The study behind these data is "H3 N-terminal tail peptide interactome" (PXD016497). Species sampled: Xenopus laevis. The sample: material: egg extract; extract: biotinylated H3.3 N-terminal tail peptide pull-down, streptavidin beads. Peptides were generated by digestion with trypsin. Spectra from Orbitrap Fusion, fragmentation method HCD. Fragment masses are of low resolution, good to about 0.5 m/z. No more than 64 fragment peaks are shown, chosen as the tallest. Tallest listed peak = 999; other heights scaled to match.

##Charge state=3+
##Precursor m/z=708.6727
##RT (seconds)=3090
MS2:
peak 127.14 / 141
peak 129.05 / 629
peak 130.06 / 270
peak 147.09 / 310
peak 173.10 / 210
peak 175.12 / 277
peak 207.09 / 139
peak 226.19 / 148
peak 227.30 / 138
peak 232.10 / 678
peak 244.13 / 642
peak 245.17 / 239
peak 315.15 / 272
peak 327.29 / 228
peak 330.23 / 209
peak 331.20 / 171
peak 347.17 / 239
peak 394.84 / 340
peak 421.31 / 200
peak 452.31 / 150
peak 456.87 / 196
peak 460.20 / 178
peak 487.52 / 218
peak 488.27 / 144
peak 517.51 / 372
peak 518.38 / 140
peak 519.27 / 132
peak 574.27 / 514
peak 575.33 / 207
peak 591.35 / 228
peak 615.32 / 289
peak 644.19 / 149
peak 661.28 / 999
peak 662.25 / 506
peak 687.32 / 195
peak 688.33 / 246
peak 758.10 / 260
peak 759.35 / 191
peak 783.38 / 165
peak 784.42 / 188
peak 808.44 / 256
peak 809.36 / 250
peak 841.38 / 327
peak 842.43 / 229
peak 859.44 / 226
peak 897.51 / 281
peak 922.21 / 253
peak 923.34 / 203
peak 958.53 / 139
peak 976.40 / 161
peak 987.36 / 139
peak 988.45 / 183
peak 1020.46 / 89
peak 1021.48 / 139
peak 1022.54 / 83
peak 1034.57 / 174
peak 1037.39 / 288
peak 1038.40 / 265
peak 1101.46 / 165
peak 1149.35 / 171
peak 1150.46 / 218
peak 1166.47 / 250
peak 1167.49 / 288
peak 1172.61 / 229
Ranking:
  AMKENLATVEDNFSNIDGR - very high, 99%
Modified residues: none; Molecular formula: C88H142N26O33S; Monoisotopic mass: 2122.9953 Da; Share of listed intensity explained: 35%; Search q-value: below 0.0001; Measured neutral mass: 2122.996 Da
Peak assignments: 175.12 y1 +R | 232.10 y2 +G | 347.17 y3 +D | 661.28 y6 +SNI | 808.44 y7 +F | 1037.39 y9 +DN | 1166.47 y10 +E | 897.51 y16^2 | 687.32 b6 | 859.44 b8 +AT | 958.53 b9 +V | 841.38 b8-18 | 460.20 y4 or b4 | 574.27 y5 or b5 | 662.25 y6 iso1 | 842.43 b8-18 iso1